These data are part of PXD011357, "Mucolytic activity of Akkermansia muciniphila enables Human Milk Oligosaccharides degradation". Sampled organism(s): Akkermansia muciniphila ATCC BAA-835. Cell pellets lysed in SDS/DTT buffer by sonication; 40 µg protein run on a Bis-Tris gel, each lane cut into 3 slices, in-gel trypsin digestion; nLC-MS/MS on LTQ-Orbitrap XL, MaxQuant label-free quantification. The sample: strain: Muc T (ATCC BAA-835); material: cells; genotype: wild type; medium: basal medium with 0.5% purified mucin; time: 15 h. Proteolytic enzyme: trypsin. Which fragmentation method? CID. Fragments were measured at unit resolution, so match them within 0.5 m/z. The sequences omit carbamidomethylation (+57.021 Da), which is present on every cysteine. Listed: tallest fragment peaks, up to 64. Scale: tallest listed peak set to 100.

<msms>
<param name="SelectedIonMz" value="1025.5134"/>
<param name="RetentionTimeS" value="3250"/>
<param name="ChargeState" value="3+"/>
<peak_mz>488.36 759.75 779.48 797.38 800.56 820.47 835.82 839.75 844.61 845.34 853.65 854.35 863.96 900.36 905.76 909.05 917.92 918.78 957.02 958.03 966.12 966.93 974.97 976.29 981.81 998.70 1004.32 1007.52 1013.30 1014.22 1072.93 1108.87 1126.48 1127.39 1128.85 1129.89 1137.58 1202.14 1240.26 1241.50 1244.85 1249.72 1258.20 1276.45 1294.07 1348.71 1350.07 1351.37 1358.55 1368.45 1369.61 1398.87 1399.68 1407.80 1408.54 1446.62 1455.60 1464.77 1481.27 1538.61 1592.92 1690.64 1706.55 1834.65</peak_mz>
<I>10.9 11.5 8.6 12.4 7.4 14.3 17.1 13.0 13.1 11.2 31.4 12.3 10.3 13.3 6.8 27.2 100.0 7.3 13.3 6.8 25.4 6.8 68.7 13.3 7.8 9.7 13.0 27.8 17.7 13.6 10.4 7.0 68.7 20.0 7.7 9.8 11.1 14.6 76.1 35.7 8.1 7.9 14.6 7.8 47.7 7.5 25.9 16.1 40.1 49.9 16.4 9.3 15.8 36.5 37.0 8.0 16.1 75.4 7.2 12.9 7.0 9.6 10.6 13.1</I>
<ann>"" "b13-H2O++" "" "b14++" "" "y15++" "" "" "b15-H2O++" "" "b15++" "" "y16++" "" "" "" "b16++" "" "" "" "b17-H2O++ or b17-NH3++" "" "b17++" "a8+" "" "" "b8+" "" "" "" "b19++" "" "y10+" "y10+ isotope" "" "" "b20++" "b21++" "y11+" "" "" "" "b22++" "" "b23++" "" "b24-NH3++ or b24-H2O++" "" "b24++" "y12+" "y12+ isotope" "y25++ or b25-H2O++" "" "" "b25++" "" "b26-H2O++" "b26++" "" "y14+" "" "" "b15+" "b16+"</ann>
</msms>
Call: YDTICITHNETSTGIQNPVEEIAEVLK
ID confidence: 0.90
Modifications: only the fixed ones
Precursor mass error: +8.8 ppm
Cleavages seen: 16 of 26
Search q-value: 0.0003
Source protein: Alanine--glyoxylate transaminase (Amuc_0703, B2UQ05)
Position in protein: 125-151
Taxon: Akkermansia muciniphila